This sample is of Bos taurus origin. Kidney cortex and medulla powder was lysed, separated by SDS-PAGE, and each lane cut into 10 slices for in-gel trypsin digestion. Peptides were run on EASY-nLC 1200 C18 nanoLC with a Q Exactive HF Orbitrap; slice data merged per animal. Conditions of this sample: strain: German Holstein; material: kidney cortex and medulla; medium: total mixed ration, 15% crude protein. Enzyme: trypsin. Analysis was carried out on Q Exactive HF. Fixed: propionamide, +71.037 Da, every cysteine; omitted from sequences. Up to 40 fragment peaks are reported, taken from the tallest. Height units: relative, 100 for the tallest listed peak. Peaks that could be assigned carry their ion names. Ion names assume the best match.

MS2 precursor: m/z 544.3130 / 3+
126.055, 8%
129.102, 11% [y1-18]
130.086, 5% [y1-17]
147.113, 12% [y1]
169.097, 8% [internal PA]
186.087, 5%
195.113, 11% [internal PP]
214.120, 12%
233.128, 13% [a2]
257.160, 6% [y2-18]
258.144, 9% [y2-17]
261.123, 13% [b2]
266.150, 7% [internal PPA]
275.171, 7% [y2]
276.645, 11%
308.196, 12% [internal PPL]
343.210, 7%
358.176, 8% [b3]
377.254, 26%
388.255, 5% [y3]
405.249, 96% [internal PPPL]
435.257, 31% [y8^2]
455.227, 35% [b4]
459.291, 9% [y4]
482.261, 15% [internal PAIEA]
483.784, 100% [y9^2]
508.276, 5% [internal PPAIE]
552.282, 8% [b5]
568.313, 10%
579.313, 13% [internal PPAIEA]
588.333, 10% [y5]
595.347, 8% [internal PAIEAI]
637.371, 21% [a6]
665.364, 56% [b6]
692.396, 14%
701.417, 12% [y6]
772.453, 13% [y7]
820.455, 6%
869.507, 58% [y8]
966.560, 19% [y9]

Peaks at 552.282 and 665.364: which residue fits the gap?
Gap: 113.082 | Match: leucine or isoleucine (L/I) | Residue mass: 113.084

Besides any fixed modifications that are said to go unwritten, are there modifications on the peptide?
No, nothing to report.

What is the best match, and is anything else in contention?
PYPPPLPPAIEAIQK 0.99

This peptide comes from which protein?
Prostaglandin reductase 2 (PTGR2, Q32L99), residues 264 to 278 (shared; other genes: 1).